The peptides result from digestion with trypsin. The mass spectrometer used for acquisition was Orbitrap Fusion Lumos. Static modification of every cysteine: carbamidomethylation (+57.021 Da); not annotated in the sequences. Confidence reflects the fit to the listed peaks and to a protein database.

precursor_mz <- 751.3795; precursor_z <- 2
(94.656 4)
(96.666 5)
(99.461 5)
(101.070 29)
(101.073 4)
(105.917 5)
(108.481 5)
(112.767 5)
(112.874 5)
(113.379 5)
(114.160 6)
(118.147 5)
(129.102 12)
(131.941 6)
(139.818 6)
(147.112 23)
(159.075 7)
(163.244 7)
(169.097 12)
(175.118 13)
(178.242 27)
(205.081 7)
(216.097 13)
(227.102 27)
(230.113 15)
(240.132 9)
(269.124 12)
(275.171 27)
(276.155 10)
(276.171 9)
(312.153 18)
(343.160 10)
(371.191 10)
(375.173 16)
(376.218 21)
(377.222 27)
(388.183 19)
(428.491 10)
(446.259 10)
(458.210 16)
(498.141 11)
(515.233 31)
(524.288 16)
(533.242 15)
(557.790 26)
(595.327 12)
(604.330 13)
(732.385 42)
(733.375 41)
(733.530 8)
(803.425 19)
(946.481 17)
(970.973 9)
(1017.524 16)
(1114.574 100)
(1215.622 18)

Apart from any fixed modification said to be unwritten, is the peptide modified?
Yes. Modification list: methylation on E7.

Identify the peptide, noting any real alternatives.
ASQTPAE[Methyl]AQTNLEK [highly likely, 90%]

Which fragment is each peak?
1114.57,y10
732.39,y6
101.07,immonium Q
557.79,y10++
147.11,y1
388.18,b4
803.43,y7
312.15,int PAE[Methyl]
1215.62,y11
946.48,y8
1017.52,y9
604.33,y5
269.12,b3-H2O
129.10,y1-H2O
276.16,y2
343.16,int E[Methyl]AQ
159.08,b2

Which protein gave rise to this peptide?
DNA gyrase subunit A (gyrA, A0A2D3LLD3), residues 401 to 414; it is shared, with other genes numbering 1.

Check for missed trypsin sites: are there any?
No missed sites.

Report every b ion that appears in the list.
b2 and b4.

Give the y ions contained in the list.
y1, y2, y5, y6, y7, y8, y9, y10 and y11.